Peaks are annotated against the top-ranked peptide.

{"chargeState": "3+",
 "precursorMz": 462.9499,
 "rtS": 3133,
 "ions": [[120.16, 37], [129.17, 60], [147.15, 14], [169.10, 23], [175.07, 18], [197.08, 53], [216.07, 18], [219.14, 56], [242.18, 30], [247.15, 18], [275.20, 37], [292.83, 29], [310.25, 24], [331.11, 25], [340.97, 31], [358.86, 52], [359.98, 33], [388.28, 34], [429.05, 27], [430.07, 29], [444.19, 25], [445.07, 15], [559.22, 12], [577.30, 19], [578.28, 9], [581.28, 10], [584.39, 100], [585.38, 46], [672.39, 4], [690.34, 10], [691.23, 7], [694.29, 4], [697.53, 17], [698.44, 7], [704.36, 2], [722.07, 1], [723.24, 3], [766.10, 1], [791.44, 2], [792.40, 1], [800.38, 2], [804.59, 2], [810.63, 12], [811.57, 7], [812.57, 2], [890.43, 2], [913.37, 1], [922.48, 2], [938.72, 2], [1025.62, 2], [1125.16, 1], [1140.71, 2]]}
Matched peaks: y1 147.15; y2 275.20; y3 388.28; y5 584.39; y5²⁺ 292.83; y6 697.53; y7 810.63; y8 938.72; y9 1025.62; y10 1140.71; b2 247.15; b5 577.30; b6 690.34; y1-H2O 129.17; b5-H2O 559.22; b6-H2O 672.39; a2 219.14; immonium F 120.16; b5 13C 578.28; y5 13C 585.38; y6 13C 698.44; y7 13C 811.57
Sequence: FVDSQLLPVIKK (prob. 0.99)
Elemental formula: C66H111N15O17; Theoretical neutral mass: 1385.8282 Da; Explained intensity: 54%

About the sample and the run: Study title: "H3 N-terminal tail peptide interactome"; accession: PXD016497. Organism: Xenopus laevis. Streptavidin beads carrying biotinylated H3.3 tail peptides incubated with interphase or mitotic egg extracts, washed, on-bead trypsin/LysC digestion, C18 StageTip desalting; RSLCnano nanoLC coupled to an Orbitrap Fusion Tribrid; Sequest HF search (Proteome Discoverer). Conditions of this sample: material: egg extract; extract: biotinylated H3.3 N-terminal tail peptide pull-down, streptavidin beads. The protease used was trypsin. Fragmentation was done with HCD. Expect fragment mass errors of up to 0.5 m/z.